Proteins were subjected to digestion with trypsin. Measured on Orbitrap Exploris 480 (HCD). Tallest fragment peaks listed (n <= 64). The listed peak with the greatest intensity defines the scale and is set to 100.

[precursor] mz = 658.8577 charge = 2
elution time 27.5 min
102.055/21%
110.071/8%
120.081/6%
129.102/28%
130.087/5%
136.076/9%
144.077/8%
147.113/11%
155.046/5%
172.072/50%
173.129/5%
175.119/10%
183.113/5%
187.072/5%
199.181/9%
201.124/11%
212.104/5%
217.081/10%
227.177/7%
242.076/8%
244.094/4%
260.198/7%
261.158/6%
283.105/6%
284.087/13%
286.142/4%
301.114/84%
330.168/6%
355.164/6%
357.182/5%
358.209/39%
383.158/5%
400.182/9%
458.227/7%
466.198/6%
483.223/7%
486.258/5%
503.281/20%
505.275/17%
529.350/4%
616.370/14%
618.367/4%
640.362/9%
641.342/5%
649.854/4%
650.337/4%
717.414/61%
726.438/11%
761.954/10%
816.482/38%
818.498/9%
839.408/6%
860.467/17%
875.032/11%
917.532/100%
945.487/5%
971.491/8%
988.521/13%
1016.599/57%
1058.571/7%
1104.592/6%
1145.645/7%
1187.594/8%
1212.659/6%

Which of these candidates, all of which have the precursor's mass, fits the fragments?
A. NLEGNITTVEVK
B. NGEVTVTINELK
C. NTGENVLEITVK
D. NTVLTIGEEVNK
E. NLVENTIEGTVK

Answer: B
b and y ions matched in the spectrum: 2 for A, 12 for B, 1 for C, 2 for D and 1 for E.

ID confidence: 0.99
Peak labels: 917.532: y8 | 301.114: b3 | 717.414: y6 | 1016.599: y9 | 172.072: b2 | 816.482: y7 | 129.102: y1-H2O | 102.055: imm. E | 503.281: y4 | 616.370: y5 | 284.087: b3-NH3 | 201.124: internal VT | 147.113: y1 | 400.182: b4 | 144.077: a2 | 1145.645: y10 | 483.223: b5-H2O | 458.227: internal TINE | 260.198: y2 | 283.105: b3-H2O | 330.168: internal EVT | 173.129: internal VT-CO | 486.258: y4-NH3 | 383.158: b4-NH3 | 155.046: b2-NH3 | 187.072: internal GE | 130.087: y1-NH3 | 183.113: internal VT-H2O | 286.142: internal GEV | 649.854: parent-H2O^2 | 650.337: parent-NH3^2 | 244.094: internal NE